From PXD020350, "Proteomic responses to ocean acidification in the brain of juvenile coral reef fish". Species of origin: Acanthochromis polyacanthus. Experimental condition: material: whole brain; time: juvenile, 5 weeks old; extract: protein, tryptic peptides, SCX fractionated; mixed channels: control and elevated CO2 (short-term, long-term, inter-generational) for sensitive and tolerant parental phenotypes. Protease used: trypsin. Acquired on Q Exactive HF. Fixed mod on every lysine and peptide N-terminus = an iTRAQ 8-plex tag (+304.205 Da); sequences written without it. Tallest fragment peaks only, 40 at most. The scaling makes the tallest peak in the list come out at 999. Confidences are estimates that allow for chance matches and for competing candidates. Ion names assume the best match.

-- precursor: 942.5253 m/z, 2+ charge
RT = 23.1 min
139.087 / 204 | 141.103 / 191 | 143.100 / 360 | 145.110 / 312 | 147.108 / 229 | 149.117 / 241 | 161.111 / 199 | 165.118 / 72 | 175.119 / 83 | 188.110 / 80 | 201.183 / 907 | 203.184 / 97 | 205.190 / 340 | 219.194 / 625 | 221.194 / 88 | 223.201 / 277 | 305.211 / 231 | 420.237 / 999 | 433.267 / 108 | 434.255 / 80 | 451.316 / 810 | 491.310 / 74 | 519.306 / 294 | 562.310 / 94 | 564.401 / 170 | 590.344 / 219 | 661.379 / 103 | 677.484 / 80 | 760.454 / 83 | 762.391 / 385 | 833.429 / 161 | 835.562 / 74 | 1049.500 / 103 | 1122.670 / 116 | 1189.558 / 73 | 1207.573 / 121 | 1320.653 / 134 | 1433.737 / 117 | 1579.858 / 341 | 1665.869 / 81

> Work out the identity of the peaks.
y1 +K at 451.316, y2 +L at 564.401, y3 +L at 677.484, y5 +SA at 835.562, y8 +ASE at 1122.670, b1 +D at 420.237, b2 +V at 519.306, b3 +A at 590.344, b5 +GD at 762.391, b6 +A at 833.429, b8 +SE at 1049.500, b10 +SA at 1207.573, b11 +L at 1320.653, b12 +L at 1433.737, b10-H2O at 1189.558, a2 at 491.310, tag ion at 305.211

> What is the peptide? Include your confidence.
DVAGDASESALLK
Confidence: confident

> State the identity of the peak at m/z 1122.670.
m/z 1122.670 is due to y8, that is, the last 8 residues (ASESALLK), charge 1+.

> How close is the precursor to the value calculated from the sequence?
The m/z calculates to 942.5303, so the error is -5.3 ppm.

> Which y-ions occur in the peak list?
y1, y2, y3, y5 and y8.